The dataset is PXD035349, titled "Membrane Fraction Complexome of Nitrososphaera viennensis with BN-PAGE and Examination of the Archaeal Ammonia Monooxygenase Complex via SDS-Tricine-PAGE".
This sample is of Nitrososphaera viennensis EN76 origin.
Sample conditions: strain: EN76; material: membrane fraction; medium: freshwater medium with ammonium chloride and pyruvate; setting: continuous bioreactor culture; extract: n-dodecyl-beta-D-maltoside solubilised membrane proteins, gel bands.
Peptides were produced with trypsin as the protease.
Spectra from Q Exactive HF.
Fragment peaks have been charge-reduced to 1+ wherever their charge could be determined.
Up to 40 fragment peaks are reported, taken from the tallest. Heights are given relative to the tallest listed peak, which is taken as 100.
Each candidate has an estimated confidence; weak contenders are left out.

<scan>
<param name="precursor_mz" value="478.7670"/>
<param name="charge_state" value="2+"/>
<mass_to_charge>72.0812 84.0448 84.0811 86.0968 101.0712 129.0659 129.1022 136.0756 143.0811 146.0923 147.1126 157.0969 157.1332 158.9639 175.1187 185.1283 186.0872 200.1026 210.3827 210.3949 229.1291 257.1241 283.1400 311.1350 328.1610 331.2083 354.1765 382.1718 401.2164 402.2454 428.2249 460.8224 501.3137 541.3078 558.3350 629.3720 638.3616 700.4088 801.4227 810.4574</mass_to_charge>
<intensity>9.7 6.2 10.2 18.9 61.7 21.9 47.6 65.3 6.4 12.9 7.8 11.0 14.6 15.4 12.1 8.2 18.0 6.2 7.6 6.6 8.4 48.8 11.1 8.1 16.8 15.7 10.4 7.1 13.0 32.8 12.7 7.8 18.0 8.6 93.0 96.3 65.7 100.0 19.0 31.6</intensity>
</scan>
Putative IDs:
1. AGQAAGVAGVR | very high, 99%
Modifications: none
Chemical formula: C39H69N15O13
Mass error: -0.5 ppm
Backbone bonds with an ion: 8 of 10
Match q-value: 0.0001
Protein: 50S ribosomal protein L4p (rpl4p, A0A060HNB3)
Residues: 86-96
Protein's organism: Nitrososphaera viennensis
Precursor neutral mass: 955.519 Da
What each peak is: 72.0812: imm(V) | 84.0448: imm(Q-NH3) | 101.0712: a2 | 129.0659: b2 | 129.1022: int. GV-CO | 143.0811: int. AA | 157.0969: int. GV | 175.1187: y1 | 186.0872: int. GQ | 200.1026: int. QA | 229.1291: a3 | 257.1241: b3 | 311.1350: b4-NH3 | 328.1610: b4 | 331.2083: y3 | 382.1718: b5-NH3 | 402.2454: y4 | 501.3137: y5 | 541.3078: y6-NH3 | 558.3350: y6 | 629.3720: y7 | 700.4088: y8